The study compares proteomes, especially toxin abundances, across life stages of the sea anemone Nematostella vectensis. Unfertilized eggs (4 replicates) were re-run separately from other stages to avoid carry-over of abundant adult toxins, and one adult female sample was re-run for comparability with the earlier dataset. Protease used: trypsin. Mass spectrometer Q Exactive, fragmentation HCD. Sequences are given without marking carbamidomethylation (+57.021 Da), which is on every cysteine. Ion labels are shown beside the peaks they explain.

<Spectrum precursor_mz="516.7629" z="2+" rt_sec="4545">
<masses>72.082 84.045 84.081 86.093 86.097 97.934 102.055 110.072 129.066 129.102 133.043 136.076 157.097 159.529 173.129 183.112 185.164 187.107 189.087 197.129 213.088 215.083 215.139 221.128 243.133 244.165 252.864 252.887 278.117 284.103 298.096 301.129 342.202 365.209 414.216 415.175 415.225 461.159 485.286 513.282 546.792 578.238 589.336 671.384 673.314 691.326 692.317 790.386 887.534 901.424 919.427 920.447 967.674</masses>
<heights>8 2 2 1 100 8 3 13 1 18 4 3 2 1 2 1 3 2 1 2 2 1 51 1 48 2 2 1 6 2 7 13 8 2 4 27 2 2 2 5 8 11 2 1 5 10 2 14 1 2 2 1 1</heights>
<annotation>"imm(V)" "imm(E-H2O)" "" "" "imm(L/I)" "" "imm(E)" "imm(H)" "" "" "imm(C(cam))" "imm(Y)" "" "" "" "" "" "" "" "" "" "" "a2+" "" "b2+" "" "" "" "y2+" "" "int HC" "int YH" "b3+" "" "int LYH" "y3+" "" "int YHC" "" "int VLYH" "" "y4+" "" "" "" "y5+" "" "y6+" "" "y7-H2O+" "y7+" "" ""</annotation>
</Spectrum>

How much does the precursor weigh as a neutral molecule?
The value is 1031.511 Da, the product of (m/z − 1.00728) and 2.

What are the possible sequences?
IEVLYHCV, probability 99%

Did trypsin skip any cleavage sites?
No missed sites.

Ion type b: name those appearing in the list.
b2 and b3.

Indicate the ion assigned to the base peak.
The ion imm(L/I) accounts for m/z 86.097: the immonium ion of leucine or isoleucine.

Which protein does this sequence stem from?
SUEL-type lectin domain-containing protein (NEMVEDRAFT_v1g142158, A7T1R6), residues 294 to 301 (shared; other genes: 13).